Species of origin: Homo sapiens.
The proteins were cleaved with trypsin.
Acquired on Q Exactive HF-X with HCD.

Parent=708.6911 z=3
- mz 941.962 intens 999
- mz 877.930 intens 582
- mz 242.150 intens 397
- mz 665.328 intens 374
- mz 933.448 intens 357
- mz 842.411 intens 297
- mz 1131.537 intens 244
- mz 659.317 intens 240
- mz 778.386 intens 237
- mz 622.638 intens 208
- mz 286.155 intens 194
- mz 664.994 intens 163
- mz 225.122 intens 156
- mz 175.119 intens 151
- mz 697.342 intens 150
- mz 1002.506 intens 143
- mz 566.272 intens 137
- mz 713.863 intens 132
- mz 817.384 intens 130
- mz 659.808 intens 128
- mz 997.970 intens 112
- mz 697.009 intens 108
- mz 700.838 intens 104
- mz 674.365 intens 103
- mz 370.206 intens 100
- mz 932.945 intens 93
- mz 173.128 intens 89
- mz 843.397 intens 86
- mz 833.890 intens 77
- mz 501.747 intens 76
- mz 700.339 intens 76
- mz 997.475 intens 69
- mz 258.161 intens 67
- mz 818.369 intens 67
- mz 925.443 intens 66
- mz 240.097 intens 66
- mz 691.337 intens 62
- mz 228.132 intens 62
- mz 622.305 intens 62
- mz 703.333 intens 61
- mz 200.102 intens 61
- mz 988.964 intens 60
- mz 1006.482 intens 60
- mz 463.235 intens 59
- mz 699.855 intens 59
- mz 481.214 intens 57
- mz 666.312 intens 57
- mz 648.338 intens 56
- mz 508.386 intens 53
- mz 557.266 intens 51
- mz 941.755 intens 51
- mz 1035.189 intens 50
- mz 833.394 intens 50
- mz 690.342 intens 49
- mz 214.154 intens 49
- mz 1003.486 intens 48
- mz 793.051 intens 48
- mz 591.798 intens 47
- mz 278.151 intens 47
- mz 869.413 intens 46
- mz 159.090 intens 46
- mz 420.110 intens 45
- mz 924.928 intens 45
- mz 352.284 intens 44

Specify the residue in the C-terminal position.
Arginine (R)

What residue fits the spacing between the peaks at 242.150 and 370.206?
Taking the difference yields 128.056, in agreement with glutamine (Q), residue mass 128.059.

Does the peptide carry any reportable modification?
No.

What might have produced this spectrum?
- LQQAQEMLKEAEERHQR [near certain, 99%]

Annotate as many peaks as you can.
941.962  y15^2
877.930  y14^2
242.150  b2
933.448  y15-NH3^2
842.411  y13^2
778.386  y12^2
286.155  y2-NH3
225.122  b2-NH3
175.119  y1
713.863  y11^2
997.970  y16-NH3^2 M+1
700.838  b12^2 M+1
370.206  b3
932.945  y15-H2O^2
833.890  y13-NH3^2
700.339  b12^2
997.475  y16-NH3^2
925.443  y7
691.337  b12-H2O^2
200.102  int(QA)
463.235  y7^2
648.338  y10^2
833.394  y13-H2O^2
214.154  a2
591.798  y9^2
869.413  y14-NH3^2